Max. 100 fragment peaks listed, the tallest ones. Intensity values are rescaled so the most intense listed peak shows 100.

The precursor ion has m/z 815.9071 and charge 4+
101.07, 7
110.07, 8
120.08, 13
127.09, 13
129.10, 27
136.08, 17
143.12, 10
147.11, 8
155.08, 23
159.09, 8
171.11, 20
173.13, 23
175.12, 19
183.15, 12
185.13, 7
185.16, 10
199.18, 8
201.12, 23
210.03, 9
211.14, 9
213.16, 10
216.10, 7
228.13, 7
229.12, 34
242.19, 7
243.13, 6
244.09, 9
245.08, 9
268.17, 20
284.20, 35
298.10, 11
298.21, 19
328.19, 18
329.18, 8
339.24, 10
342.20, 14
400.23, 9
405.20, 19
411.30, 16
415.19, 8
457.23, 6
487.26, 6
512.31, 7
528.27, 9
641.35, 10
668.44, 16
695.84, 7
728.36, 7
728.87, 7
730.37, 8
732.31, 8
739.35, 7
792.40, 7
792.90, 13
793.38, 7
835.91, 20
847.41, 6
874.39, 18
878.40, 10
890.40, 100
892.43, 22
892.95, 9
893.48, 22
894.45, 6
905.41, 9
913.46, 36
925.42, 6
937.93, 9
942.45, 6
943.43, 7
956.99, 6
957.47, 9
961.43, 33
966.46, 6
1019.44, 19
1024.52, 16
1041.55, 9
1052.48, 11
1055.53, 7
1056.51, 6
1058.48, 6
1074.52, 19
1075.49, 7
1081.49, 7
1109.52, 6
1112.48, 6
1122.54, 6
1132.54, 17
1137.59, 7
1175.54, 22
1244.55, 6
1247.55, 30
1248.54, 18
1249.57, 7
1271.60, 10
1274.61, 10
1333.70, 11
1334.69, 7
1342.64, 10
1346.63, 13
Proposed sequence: GPLVLTGHGEGDSQDISAALADDKPMYALYR (0.90)
PTMs: none
Chemical formula: C142H222N38O48S
Calculated mass: 3259.5819 Da
Error: +5.3 ppm
Share of listed intensity explained: 16%
Observed mass: 3259.599 Da
Assignments: 913.46 is y7, 155.08 is b2, 268.17 is b3, 175.12 is y1, 136.08 is Imm-Y, 1024.52 is y8-NH3, 127.09 is a2, 1271.60 is y10, 1342.64 is y11, 1041.55 is y8, 110.07 is Imm-H, 1055.53 is y19-H2O²⁺, 101.07 is Imm-Q, 728.36 is y12²⁺, 457.23 is y7²⁺

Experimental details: Organism: Dreissena rostriformis bugensis. Proteins were subjected to digestion with trypsin. The instrument used was Q Exactive HF-X.